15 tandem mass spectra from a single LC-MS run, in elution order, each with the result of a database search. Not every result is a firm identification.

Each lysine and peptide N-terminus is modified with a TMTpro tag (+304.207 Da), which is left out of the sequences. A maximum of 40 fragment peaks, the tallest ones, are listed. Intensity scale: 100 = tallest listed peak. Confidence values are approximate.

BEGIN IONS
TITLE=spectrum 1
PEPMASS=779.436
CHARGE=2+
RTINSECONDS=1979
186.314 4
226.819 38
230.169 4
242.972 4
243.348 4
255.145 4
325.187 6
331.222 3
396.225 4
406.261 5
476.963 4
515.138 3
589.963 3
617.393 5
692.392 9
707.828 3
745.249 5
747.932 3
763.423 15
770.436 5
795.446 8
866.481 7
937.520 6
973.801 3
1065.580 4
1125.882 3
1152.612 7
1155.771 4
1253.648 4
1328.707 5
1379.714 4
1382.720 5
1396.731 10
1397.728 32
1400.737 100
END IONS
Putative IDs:
- TSQAAPVQAQPR: very likely
Molecular formula: C60[13C]7H113N19[15N]2O21 | Cleavages seen: 5 of 11 | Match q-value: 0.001 | Order taken from the database: P6-R12
Fragment matches: {"y(2)-NH3": 255.145, "int. PVQ": 325.187, "int. APVQ": 396.225, "b(1)": 406.261, "b(4)": 692.392, "b(5)": 763.423, "prec-H2O++": 770.436, "y(7)": 795.446, "y(8)": 866.481, "y(9)": 937.520, "y(10)": 1065.580, "y(11)": 1152.612}

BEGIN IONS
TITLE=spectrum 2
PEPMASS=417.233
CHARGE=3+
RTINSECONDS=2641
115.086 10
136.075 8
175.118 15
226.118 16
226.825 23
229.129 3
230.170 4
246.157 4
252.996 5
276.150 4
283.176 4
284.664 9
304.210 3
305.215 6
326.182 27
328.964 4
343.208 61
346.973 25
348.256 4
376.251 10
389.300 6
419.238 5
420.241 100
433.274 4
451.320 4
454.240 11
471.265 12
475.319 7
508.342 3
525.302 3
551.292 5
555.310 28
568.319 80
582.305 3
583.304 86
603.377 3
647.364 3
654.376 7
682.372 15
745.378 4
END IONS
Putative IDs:
- DYVPQPAR: near certain
Molecular formula: C50[13C]7H89N13[15N]2O16 | Cleavages seen: 7 of 7 | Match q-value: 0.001 | Order taken from the database: none
Fragment matches: {"imm(Y)": 136.075, "y(1)": 175.118, "int. PQ": 226.118, "y(2)-NH3": 229.129, "y(2)": 246.157, "y(5)-NH3++": 276.150, "y(5)++": 284.664, "tag ion": 305.215, "y(3)-NH3": 326.182, "y(3)": 343.208, "b(1)": 420.241, "y(4)-NH3": 454.240, "y(4)": 471.265, "y(5)-NH3": 551.292, "a(2)": 555.310, "y(5)": 568.319, "b(2)": 583.304, "a(3)": 654.376, "b(3)": 682.372}

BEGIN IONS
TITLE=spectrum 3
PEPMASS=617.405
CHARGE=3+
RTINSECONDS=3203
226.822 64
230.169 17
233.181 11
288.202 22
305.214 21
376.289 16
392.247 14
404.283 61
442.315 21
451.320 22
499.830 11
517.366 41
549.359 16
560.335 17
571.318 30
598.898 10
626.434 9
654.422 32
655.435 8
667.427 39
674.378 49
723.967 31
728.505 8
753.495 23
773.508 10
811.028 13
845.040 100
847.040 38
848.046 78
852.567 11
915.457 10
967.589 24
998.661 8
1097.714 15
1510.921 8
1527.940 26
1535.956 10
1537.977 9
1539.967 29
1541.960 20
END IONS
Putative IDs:
- VIHVVDKK: near certain
Molecular formula: C67[13C]21H151N15[15N]6O20 | Cleavages seen: 7 of 7 | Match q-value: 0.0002 | Order taken from the database: none
Fragment matches: {"tag ion": 305.214, "a(1)": 376.289, "b(1)": 404.283, "y(2)++": 442.315, "y(1)": 451.320, "y(3)++": 499.830, "b(2)": 517.366, "y(4)++": 549.359, "y(5)++": 598.898, "a(3)": 626.434, "b(3)": 654.422, "y(6)++": 667.427, "y(7)++": 723.967, "b(4)": 753.495, "b(5)": 852.567, "b(6)": 967.589, "y(4)": 1097.714}
Likely interfering peptide: SPANPYAGTDPADLR, 3+, precursor 616.99. Ions: y(2) 288.202, b(3) 560.335, y(5) 571.318, b(4) 674.378, y(9) 915.457

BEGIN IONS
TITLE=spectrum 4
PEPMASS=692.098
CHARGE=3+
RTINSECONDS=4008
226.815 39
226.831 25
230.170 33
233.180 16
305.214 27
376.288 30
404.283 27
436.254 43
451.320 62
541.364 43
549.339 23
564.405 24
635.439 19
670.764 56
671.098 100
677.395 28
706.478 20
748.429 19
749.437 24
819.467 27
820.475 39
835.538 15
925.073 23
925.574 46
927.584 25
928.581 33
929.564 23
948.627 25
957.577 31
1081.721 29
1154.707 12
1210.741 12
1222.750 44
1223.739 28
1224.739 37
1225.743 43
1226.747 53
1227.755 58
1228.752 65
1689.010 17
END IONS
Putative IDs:
- VM[Oxidation]SLLEPTKK: very likely
Molecular formula: C75[13C]21H167N15[15N]6O25S | Cleavages seen: 3 of 9 | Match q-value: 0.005 | Order taken from the database: M2-E6, P7-K9
Fragment matches: {"tag ion": 305.214, "a(1)": 376.288, "b(1)": 404.283, "y(1)": 451.320, "y(4)++": 541.364, "prec-CH4SO+++": 670.764, "prec-CH4SO+++ M+1": 671.098, "b(6)-CH4SO": 929.564, "y(4)": 1081.721}
Likely interfering peptide: MLQAAIK, 2+, precursor 691.94. Ions: b(2) 549.339, y(2) 564.405, y(3) 635.439, b(3) 677.395, y(4) 706.478, b(5) 819.467

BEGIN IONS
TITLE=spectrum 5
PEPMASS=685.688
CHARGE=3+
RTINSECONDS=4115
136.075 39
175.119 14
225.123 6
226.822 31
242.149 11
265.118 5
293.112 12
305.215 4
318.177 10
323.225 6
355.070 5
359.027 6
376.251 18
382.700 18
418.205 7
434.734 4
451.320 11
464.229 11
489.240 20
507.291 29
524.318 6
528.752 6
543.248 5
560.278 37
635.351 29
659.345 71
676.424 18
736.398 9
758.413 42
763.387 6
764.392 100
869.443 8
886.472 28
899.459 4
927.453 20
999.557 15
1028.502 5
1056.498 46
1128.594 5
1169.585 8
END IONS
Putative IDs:
- AMQEYELQVVAAQDR: near certain
Molecular formula: C82[13C]7H144N22[15N]2O29S | Cleavages seen: 13 of 14 | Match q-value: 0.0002 | Order taken from the database: Q13-D14
Fragment matches: {"imm(Y)": 136.075, "y(1)": 175.119, "int. LQ": 242.149, "int. EY-CO": 265.118, "int. EY": 293.112, "tag ion": 305.215, "b(1)": 376.251, "y(3)": 418.205, "y(8)-H2O++": 434.734, "y(4)": 489.240, "b(2)": 507.291, "y(5)-NH3": 543.248, "y(5)": 560.278, "b(3)": 635.351, "y(6)": 659.345, "a(4)": 736.398, "y(7)": 758.413, "b(4)": 764.392, "y(8)-NH3": 869.443, "y(8)": 886.472, "a(5)": 899.459, "b(5)": 927.453, "y(9)": 999.557, "a(6)": 1028.502, "b(6)": 1056.498, "y(10)": 1128.594, "b(7)": 1169.585}

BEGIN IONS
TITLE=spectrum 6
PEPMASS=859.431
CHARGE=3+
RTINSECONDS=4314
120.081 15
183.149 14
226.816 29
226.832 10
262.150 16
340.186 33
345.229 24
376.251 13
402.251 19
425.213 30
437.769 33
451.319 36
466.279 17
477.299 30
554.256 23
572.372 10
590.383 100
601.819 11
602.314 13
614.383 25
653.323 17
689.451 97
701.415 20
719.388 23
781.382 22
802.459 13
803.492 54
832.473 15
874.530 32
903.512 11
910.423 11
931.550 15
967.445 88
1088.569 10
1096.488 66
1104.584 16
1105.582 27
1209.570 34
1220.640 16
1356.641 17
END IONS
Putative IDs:
- ATIVNAGSSDFLEGEQVEYSR: near certain
Molecular formula: C105[13C]7H175N27[15N]2O40 | Cleavages seen: 17 of 20 | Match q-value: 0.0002 | Order taken from the database: S8-D10, S20-R21
Fragment matches: {"imm(F)": 120.081, "y(2)": 262.150, "b(1)": 376.251, "y(3)": 425.213, "b(2)": 477.299, "y(4)": 554.256, "b(3)-H2O": 572.372, "b(3)": 590.383, "y(5)": 653.323, "b(4)": 689.451, "y(6)": 781.382, "b(5)": 803.492, "b(6)": 874.530, "y(7)": 910.423, "b(7)": 931.550, "y(8)": 967.445, "y(9)": 1096.488, "y(10)": 1209.570, "b(10)": 1220.640, "y(11)": 1356.641}
Likely interfering peptide: VEADLNGTPIEVETTSYK, 3+, precursor 858.80. Ions: y(1) 451.319, y(2) 614.383, y(3) 701.415, b(4) 719.388, y(4) 802.459, b(5) 832.473, y(5) 903.512, b(8) 1104.584

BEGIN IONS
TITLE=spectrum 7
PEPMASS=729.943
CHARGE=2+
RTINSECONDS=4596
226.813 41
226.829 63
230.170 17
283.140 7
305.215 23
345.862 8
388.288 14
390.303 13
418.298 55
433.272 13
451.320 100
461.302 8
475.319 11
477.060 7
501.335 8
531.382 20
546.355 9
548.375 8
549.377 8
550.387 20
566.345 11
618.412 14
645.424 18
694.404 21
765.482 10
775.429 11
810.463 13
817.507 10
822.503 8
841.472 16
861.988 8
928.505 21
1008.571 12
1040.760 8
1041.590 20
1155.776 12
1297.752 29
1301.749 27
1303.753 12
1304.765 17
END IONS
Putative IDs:
- ILSFGADK: near certain
Molecular formula: C55[13C]14H113N11[15N]4O18 | Cleavages seen: 7 of 7 | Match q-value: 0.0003 | Order taken from the database: none
Fragment matches: {"tag ion": 305.215, "a(1)": 390.303, "b(1)": 418.298, "y(1)": 451.320, "b(2)": 531.382, "y(2)": 566.345, "b(3)": 618.412, "y(4)": 694.404, "b(4)": 765.482, "b(5)": 822.503, "y(5)": 841.472, "y(6)": 928.505, "b(7)": 1008.571, "y(7)": 1041.590}

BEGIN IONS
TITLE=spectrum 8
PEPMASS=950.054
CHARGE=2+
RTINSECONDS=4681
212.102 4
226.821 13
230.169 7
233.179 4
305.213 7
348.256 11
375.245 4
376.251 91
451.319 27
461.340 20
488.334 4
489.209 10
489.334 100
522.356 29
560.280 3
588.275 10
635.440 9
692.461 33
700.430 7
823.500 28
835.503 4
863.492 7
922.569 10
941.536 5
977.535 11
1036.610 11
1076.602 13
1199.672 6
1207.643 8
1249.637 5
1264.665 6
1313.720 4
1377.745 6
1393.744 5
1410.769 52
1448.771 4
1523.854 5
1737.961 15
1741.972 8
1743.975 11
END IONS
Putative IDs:
- AIPNYNVMGLAK: near certain
Molecular formula: C74[13C]14H145N17[15N]4O22S | Cleavages seen: 11 of 11 | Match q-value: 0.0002 | Order taken from the database: none
Fragment matches: {"int. PN": 212.102, "tag ion": 305.213, "a(1)": 348.256, "b(1)": 376.251, "y(1)": 451.319, "a(2)": 461.340, "int. PNYN": 489.209, "b(2)": 489.334, "y(2)": 522.356, "int. PNYNV": 588.275, "y(3)": 635.440, "y(4)": 692.461, "b(4)": 700.430, "y(5)": 823.500, "a(5)": 835.503, "b(5)": 863.492, "y(6)": 922.569, "prec-NH3++": 941.536, "b(6)": 977.535, "y(7)": 1036.610, "b(7)": 1076.602, "y(8)": 1199.672, "b(8)": 1207.643, "b(9)": 1264.665, "y(9)": 1313.720, "b(10)": 1377.745, "y(10)-NH3": 1393.744, "y(10)": 1410.769, "y(11)": 1523.854}

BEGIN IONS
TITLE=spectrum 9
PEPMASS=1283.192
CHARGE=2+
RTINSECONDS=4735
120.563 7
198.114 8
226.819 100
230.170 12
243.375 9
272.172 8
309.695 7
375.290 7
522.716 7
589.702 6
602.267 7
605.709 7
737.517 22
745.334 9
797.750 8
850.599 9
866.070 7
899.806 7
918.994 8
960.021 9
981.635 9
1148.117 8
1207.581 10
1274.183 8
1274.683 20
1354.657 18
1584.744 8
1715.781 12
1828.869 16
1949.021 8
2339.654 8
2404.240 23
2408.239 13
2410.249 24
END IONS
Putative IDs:
- KLMTEFNYNSVMQVPR: very likely
Molecular formula: C102[13C]14H187N25[15N]4O31S2 | Cleavages seen: 7 of 15 | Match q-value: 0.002 | Order taken from the database: T4-E5, N7-S10, V11-V14, P15-R16
Fragment matches: {"y(2)": 272.172, "b(1)": 737.517, "b(2)": 850.599, "b(10)++": 918.994, "b(11)-NH3++": 960.021, "b(3)": 981.635, "y(10)": 1207.581, "prec-H2O++": 1274.183, "prec-NH3++": 1274.683, "y(11)": 1354.657, "y(13)": 1584.744, "y(14)": 1715.781, "y(15)": 1828.869}

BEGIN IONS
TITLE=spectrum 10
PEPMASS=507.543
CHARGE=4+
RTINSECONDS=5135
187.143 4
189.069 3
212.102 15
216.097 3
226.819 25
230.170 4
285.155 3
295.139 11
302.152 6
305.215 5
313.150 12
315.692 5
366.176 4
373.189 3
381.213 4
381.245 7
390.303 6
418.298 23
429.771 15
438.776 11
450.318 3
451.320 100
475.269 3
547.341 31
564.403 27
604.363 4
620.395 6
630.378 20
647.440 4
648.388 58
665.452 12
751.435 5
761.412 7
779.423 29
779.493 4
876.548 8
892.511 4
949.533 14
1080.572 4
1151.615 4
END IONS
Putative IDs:
- IETMLGMAPNTLK: near certain
Molecular formula: C77[13C]14H157N17[15N]4O25S2 | Cleavages seen: 12 of 12 | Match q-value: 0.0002 | Order taken from the database: none
Fragment matches: {"int. GM": 189.069, "int. PN": 212.102, "int. NT": 216.097, "int. PNT-H2O": 295.139, "int. MLG": 302.152, "tag ion": 305.215, "int. PNT": 313.150, "int. LGMA": 373.189, "y(4)-H2O++": 381.245, "a(1)": 390.303, "b(1)": 418.298, "y(5)-H2O++": 429.771, "y(5)++": 438.776, "y(1)": 451.320, "b(2)": 547.341, "y(2)": 564.403, "a(3)": 620.395, "b(3)-H2O": 630.378, "y(3)-H2O": 647.440, "b(3)": 648.388, "y(3)": 665.452, "a(4)": 751.435, "b(4)-H2O": 761.412, "b(4)": 779.423, "y(4)": 779.493, "y(5)": 876.548, "b(5)": 892.511, "b(6)": 949.533, "b(7)": 1080.572, "b(8)": 1151.615}

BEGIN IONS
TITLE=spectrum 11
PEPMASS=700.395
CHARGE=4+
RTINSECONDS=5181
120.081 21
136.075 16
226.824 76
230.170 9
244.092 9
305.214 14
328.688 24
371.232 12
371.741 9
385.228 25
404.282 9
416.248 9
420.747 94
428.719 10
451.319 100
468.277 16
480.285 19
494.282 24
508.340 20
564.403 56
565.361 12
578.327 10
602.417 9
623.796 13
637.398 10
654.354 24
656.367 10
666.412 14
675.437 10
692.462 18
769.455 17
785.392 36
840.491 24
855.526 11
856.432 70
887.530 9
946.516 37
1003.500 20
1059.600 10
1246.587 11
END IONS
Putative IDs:
- VVVTGLGM[Oxidation]LSPVGNTVESTWK: toss-up
Fragment matches: {"tag ion": 305.214, "b(1)": 404.282, "y(1)": 451.319, "b(3)": 602.417, "y(2)": 637.398, "y(9)-H2O++": 654.354, "b(8)-H2O": 1059.600}

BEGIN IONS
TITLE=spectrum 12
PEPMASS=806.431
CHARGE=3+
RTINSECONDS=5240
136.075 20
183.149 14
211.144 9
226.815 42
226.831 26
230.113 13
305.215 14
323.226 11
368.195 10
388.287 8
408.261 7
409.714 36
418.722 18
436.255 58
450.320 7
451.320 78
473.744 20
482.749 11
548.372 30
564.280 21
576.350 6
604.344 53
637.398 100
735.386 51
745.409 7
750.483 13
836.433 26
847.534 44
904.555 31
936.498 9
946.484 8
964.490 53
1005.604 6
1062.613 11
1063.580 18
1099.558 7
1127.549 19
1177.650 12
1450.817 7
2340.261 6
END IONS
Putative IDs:
- MPAMTQYIDGTGPLWK: near certain
Molecular formula: C98[13C]14H175N21[15N]4O29S2 | Cleavages seen: 13 of 15 | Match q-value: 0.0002 | Order taken from the database: P2-A3, D9-G10
Fragment matches: {"imm(Y)": 136.075, "int. PL-CO": 183.149, "int. PL": 211.144, "int. TQ": 230.113, "tag ion": 305.215, "a(1)": 408.261, "b(1)": 436.255, "y(1)": 451.320, "a(3)": 576.350, "b(3)": 604.344, "y(2)": 637.398, "b(4)": 735.386, "y(3)": 750.483, "b(5)": 836.433, "y(4)": 847.534, "y(5)": 904.555, "a(6)": 936.498, "b(6)-H2O": 946.484, "b(6)": 964.490, "y(6)": 1005.604, "a(7)": 1099.558, "b(7)": 1127.549, "y(8)": 1177.650}

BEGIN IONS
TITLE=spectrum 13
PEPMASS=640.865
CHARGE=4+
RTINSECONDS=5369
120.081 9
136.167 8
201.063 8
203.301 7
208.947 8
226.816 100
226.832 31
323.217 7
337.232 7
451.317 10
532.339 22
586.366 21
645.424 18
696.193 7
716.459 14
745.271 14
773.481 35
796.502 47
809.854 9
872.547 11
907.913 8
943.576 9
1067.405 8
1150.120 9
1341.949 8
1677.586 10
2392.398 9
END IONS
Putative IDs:
- LNLAGVSGSADLSQFPIALVQR: very likely
Molecular formula: C108[13C]7H191N29[15N]2O34 | Cleavages seen: 8 of 21 | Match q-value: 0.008 | Order taken from the database: L1-N2, S7-Q14, P16-I17, A18-R22
Fragment matches: {"imm(F)": 120.081, "b(2)": 532.339, "y(5)": 586.366, "b(3)": 645.424, "b(4)": 716.459, "b(5)": 773.481, "y(7)": 796.502, "b(6)": 872.547, "y(8)": 943.576}

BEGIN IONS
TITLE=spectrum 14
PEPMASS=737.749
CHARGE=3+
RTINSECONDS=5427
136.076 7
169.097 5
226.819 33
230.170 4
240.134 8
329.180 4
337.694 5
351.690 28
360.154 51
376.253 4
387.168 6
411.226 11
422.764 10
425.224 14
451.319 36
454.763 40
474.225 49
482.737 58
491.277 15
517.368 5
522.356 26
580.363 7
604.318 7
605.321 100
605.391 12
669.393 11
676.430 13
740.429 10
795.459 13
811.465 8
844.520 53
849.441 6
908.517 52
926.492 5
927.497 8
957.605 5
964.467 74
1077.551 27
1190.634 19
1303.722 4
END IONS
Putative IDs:
- ADNPFDLLLPAAM[Oxidation]AK: near certain
Molecular formula: C88[13C]14H165N19[15N]4O28S | Cleavages seen: 13 of 14 | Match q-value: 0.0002 | Order taken from the database: P4-F5
Fragment matches: {"int. PA": 169.097, "int. PAA": 240.134, "int. PFD": 360.154, "b(1)": 376.253, "int. PAAM[Oxidation]": 387.168, "y(6)-CH4SO++": 422.764, "y(1)": 451.319, "y(6)++": 454.763, "b(2)": 491.277, "y(2)": 522.356, "b(3)": 605.321, "y(3)-CH4SO": 605.391, "y(3)": 669.393, "y(4)-CH4SO": 676.430, "y(4)": 740.429, "y(5)": 811.465, "y(6)-CH4SO": 844.520, "b(5)": 849.441, "y(6)": 908.517, "y(7)-CH4SO": 957.605, "b(6)": 964.467, "b(7)": 1077.551, "b(8)": 1190.634, "b(9)": 1303.722}

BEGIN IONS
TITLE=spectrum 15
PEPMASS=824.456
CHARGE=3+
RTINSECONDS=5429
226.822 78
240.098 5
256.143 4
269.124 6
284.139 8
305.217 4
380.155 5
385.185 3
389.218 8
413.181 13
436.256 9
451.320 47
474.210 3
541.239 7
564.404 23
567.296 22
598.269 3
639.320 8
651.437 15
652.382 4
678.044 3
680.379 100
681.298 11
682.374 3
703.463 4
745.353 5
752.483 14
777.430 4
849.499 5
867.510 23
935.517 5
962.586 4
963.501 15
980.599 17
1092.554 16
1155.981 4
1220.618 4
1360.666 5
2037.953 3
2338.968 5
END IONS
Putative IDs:
- MMLPWEQGTILDTSIK: near certain
Molecular formula: C99[13C]14H185N21[15N]4O31S2 | Cleavages seen: 12 of 15 | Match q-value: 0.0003 | Order taken from the database: W5-E6, G8-I10
Fragment matches: {"int. PW-CO": 256.143, "int. PW": 284.139, "tag ion": 305.217, "int. PWE": 413.181, "b(1)": 436.256, "y(1)": 451.320, "int. PWEQ": 541.239, "y(2)": 564.404, "b(2)": 567.296, "y(3)": 651.437, "a(3)": 652.382, "b(3)": 680.379, "y(4)": 752.483, "b(4)": 777.430, "y(5)-H2O": 849.499, "y(5)": 867.510, "y(6)-H2O": 962.586, "y(6)": 980.599, "b(6)": 1092.554, "b(7)": 1220.618, "b(9)-H2O": 1360.666}

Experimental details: The protein sample was treated with trypsin for digestion. Instrument for these spectra: Orbitrap Fusion Lumos.